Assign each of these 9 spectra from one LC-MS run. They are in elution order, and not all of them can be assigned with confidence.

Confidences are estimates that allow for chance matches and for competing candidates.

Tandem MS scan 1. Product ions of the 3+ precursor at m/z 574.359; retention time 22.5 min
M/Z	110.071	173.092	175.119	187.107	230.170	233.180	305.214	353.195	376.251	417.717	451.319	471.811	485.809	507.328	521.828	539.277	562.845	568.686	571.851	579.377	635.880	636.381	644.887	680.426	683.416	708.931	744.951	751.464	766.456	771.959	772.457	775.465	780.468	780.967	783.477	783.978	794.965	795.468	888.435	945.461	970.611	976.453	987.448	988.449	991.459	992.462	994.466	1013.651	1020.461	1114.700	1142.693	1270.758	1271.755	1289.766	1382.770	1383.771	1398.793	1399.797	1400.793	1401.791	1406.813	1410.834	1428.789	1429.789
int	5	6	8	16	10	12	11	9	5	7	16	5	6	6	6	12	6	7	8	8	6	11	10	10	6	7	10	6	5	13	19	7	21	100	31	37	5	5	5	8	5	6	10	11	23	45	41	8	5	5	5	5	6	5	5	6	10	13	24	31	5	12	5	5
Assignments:
y1 +K[TMTpro] 451.319
y2 +Q 579.377
y3 +T 680.426
y4 +A 751.464
b7 970.611
b7++ 485.809
b9 +AT 1142.693
b9++ 571.851
b10 +Q 1270.758
b10++ 635.880
b9-H2O++ 562.845
a9 1114.700
precursor-NH3+++ 568.686
whole tag 305.214
b10 M+1 1271.755
Best hit: ARPAK[TMTpro]AAATQK[TMTpro]
Estimated confidence: toss-up, 45%
Not ruled out: other, toss-up, 55%

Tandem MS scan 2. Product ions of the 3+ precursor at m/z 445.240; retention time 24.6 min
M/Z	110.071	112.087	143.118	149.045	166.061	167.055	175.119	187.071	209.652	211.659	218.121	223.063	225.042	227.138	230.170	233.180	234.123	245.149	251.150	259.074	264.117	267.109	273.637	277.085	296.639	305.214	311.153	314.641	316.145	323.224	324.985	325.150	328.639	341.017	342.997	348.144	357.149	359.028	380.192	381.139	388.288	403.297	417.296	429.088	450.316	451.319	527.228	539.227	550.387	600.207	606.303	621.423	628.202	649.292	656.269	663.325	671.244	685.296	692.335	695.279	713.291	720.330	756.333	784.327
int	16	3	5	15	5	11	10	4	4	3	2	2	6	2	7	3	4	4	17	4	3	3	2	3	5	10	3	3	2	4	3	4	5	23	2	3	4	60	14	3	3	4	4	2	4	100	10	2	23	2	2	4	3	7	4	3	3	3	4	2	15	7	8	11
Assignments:
y1 +K[TMTpro] 451.319
y2 +V 550.387
y3 +A 621.423
b2 +LH 251.150
b3 +E 380.192
b4 +M[Oxidation] 527.228
b4++ 264.117
b5 +E 656.269
b5++ 328.639
b6 +G 713.291
b6++ 357.149
b7 +A 784.327
b6-CH4SO 649.292
b6-H2O 695.279
b6-H2O++ 348.144
b7-CH4SO 720.330
a6 685.296
a7 756.333
int(EG) 187.071
int(EM[Oxidation]-H2O) 259.074
int(HE) 267.109
int(EM[Oxidation]) 277.085
immonium H 110.071
whole tag 305.214
Best hit: LHEM[Oxidation]EGAVK[TMTpro]
Estimated confidence: near certain, 99%
Chemical formula: C51[13C]7H97N13[15N]2O18S; Monoisotopic mass: 1332.7032 Da; Taxon: Homo sapiens

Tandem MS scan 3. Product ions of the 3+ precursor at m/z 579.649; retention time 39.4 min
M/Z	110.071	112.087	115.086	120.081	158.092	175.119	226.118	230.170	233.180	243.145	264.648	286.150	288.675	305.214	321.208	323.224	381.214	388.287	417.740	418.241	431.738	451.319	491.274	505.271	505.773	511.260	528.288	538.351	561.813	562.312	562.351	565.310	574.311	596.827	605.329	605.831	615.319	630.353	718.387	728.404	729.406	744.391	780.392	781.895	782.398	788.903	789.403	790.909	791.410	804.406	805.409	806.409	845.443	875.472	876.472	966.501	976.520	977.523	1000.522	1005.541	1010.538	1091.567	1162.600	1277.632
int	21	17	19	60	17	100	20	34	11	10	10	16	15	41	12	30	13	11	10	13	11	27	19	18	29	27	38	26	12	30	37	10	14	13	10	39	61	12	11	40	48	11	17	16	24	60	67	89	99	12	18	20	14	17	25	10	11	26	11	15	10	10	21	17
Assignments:
y1 +R 175.119
y4 +PQQ 528.288
y4++ 264.648
y5 +S 615.319
y6 +I 728.404
y7 +F 875.472
y8 +T 976.520
b2++ +[TMTpro]-RN[Deamidated] 288.675
b4++ +AN 381.214
b5++ +T 431.738
b6++ +F 505.271
b7++ +I 561.813
b8++ +S 605.329
y1-NH3 158.092
y2-NH3 286.150
y4-NH3 511.260
b3-NH3 630.353
b4-NH3 744.391
b5-NH3 845.443
immonium R-NH3 112.087
immonium F 120.081
whole tag 305.214
Best hit: [TMTpro]-RN[Deamidated]ANTFISPQQR
Estimated confidence: near certain, 98%
Chemical formula: C68[13C]7H122N22[15N]2O23; Monoisotopic mass: 1735.9290 Da; Taxon: Homo sapiens

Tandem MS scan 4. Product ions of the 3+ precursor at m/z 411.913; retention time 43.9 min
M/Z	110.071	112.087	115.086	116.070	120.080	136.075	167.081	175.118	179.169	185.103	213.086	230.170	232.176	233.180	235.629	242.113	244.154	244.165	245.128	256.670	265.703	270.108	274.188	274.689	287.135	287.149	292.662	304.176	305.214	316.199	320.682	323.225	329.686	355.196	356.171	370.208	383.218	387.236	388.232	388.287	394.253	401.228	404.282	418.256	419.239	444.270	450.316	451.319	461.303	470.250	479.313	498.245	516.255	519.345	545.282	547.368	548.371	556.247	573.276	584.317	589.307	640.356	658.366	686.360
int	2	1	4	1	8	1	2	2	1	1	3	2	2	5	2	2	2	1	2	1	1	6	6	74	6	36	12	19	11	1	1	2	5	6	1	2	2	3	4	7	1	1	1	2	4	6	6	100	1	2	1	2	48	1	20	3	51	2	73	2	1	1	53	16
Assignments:
y1 +K[TMTpro] 451.319
y2 +P 548.371
y2++ 274.689
b2 +FR 304.176
b3 +P 401.228
b4 +D 516.255
b5 +G 573.276
b6 +L 686.360
b2-NH3 287.149
b3-H2O 383.218
b4-H2O 498.245
b5-NH3 556.247
a5 545.282
a6 658.366
int(PD) 213.086
int(PDG) 270.108
immonium R-NH3 112.087
immonium F 120.080
whole tag 305.214
Best hit: FRPDGLPK[TMTpro]
Estimated confidence: near certain, 99%
Chemical formula: C51[13C]7H93N13[15N]2O14; Monoisotopic mass: 1232.7202 Da; Taxon: Homo sapiens

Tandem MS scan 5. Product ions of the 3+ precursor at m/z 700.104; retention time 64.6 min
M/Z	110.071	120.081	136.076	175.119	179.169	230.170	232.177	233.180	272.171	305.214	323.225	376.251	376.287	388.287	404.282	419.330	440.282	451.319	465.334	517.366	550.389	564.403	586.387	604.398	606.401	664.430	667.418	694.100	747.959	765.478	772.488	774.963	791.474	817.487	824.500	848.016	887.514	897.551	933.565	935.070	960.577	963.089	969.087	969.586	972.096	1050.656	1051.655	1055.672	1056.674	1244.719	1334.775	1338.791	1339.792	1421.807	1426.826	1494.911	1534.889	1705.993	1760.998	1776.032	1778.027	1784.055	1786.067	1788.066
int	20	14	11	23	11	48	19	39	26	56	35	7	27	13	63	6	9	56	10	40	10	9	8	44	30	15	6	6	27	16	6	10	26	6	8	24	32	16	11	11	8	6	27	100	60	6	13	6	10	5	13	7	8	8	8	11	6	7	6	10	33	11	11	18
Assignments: none
Best hit: none found

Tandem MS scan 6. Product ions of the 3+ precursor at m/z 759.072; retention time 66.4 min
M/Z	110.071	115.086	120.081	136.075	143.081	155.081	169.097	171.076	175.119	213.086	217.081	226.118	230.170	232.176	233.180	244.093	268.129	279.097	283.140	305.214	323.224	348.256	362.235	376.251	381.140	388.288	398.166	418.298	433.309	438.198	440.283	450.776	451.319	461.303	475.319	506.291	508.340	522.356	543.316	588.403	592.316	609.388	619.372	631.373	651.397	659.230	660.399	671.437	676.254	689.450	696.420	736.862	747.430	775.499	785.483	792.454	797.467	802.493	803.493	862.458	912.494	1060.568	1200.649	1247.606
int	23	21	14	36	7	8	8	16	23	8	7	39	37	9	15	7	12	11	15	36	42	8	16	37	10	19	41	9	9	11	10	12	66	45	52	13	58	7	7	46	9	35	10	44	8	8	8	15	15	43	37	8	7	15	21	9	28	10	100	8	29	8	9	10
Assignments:
y1 +K[TMTpro] 451.319
y2 +G 508.340
y3 +T 609.388
y4 +S 696.420
y5 +T 797.467
y6 +D 912.494
y9 +GDY 1247.606
y11++ +PQ 736.862
b1 +[TMTpro]-A 376.251
b2 +V 475.319
b3 +L 588.403
b4 +T 689.450
b5 +N 803.493
b9 1200.649
y1-H2O 433.309
b4-H2O 671.437
b5-H2O 785.483
a1 348.256
a5 775.499
int(DT) 217.081
int(PQ) 226.118
int(DY) 279.097
int(PQG) 283.140
int(PQGD) 398.166
int(PQGDYD) 676.254
immonium Y 136.075
whole tag 305.214
Best hit: [TMTpro]-AVLTNPQGDYDTSTGK[TMTpro]
Estimated confidence: near certain, 99%
Chemical formula: C86[13C]14H161N21[15N]4O34; Monoisotopic mass: 2274.1989 Da; Taxon: Homo sapiens

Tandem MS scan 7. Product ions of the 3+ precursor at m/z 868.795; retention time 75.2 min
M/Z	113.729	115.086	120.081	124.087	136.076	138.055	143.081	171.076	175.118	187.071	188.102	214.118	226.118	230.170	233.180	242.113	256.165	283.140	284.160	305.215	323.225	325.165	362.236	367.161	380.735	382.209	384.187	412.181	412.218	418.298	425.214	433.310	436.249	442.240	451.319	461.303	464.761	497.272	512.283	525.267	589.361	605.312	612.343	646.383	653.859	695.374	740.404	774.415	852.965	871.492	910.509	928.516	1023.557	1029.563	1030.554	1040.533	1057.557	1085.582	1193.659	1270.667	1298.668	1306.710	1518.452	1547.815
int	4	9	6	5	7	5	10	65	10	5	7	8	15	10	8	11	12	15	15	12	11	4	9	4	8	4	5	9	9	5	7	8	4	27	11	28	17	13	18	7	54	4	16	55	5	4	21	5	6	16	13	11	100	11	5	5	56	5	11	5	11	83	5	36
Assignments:
y1 +R 175.118
y4 +P[Oxidation]GP 442.240
y6 +GL 612.343
y7 +Q 740.404
y9 +GI 910.509
y10 +P[Oxidation] 1023.557
y10++ 512.283
y12 +GL 1193.659
y13 +P[Oxidation] 1306.710
y13++ 653.859
y16 +P[Oxidation]GA 1547.815
y16++ 774.415
b1 +[TMTpro]-G 362.236
b2 +V 461.303
b3 +Q 589.361
b4 +G 646.383
b6 +PQ 871.492
b7 +G 928.516
b8 +E 1057.557
b11 +P[Oxidation]GA 1298.668
y4-NH3 425.214
b8-NH3 1040.533
a2 433.310
a8 1029.563
a11 1270.667
int(P[Oxidation]G-CO) 143.081
int(P[Oxidation]G) 171.076
int(GE) 187.071
int(PQ) 226.118
int(P[Oxidation]GA) 242.113
int(QGP) 283.140
int(P[Oxidation]GL) 284.160
int(VQGP) 382.209
int(PQGE) 412.181
int(P[Oxidation]GIQ) 412.218
int(P[Oxidation]GAP[Oxidation]GL) 525.267
whole tag 305.215
Best hit: [TMTpro]-GVQGPQGEP[Oxidation]GAP[Oxidation]GLP[Oxidation]GIQGLP[Oxidation]GPR
Estimated confidence: likely, 65%
Not ruled out: other, long shot, 35%

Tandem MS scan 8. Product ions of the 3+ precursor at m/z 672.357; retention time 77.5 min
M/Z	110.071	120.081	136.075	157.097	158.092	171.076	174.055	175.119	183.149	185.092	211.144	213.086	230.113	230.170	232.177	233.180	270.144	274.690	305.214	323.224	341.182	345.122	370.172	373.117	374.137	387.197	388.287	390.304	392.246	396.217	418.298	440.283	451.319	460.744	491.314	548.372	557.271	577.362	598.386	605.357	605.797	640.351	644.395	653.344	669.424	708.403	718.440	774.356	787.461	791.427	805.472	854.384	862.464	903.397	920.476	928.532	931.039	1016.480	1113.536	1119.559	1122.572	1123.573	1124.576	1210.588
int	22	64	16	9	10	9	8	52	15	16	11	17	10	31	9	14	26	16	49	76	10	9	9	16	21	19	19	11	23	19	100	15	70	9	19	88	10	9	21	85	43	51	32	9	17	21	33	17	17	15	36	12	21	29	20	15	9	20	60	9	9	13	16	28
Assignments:
y1 +R 175.119
y3 +PD 387.197
y6 +QC[Carbamidomethyl]V 774.356
y7 +E 903.397
y8 +L 1016.480
y9 +P 1113.536
y9++ 557.271
y10 +P 1210.588
y10++ 605.797
b1 +[TMTpro]-S 392.246
b2 +V 491.314
b3 +N 605.357
b4 +L 718.440
b5 +S 805.472
y1-NH3 158.092
y3-NH3 370.172
b5-H2O 787.461
a3 577.362
whole tag 305.214
Best hit: [TMTpro]-SVNLSPPLEQC[Carbamidomethyl]VPDR
Estimated confidence: near certain, 99%
Chemical formula: C80[13C]7H144N22[15N]2O28S; Monoisotopic mass: 2014.0478 Da; Taxon: Homo sapiens

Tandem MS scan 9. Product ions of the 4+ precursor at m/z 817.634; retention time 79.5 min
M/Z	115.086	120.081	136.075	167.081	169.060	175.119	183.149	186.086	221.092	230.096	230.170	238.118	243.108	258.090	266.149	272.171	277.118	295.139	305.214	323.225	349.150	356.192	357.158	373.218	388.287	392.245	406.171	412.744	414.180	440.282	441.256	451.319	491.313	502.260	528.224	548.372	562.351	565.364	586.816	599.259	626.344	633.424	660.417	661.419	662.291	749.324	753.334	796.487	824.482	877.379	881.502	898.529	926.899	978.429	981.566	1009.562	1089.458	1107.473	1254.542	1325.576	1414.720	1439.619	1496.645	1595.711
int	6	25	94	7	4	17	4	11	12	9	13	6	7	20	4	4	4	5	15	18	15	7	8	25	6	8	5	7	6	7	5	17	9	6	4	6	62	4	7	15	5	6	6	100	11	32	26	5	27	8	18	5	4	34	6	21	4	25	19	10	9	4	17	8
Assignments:
y1 +R 175.119
y3 +PT 373.218
y4 +E 502.260
y5 +C[Carbamidomethyl] 662.291
y6 +S 749.324
y7 +Q 877.379
y8 +T 978.429
y9 +E 1107.473
y10 +F 1254.542
y11 +A 1325.576
y12 +N 1439.619
y13 +G 1496.645
y14 +V 1595.711
y16++ +PC[Carbamidomethyl] 926.899
b1 +[TMTpro]-S 392.245
b2 +V 491.313
b3 +A 562.351
b4 +V 661.419
b5 +Y 824.482
b6 +G 881.502
b7 +Q 1009.562
b11 1414.720
y3-NH3 356.192
y9-H2O 1089.458
a4 633.424
a5 796.487
a7 981.566
int(GQ) 186.086
int(YG) 221.092
int(PC[Carbamidomethyl]-CO) 230.096
int(GGQ) 243.108
int(PC[Carbamidomethyl]) 258.090
int(FE) 277.118
int(YGQ) 349.150
int(PC[Carbamidomethyl]V) 357.158
int(GQYG) 406.171
int(PC[Carbamidomethyl]VG) 414.180
int(PC[Carbamidomethyl]VGN) 528.224
int(PC[Carbamidomethyl]VGNA) 599.259
immonium F 120.081
immonium Y 136.075
whole tag 305.214
Best hit: [TMTpro]-SVAVYGQYGGQPC[Carbamidomethyl]VGNAFETQSC[Carbamidomethyl]EPTR isolated at M+1
Estimated confidence: near certain, 99%
Chemical formula: C133[13C]7H213N37[15N]2O47S2; Monoisotopic mass: 3265.5093 Da; Taxon: Homo sapiens

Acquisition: Taxon: Homo sapiens. Proteolysis was carried out with trypsin. Precursors were fragmented using HCD; instrument: Orbitrap Exploris 480.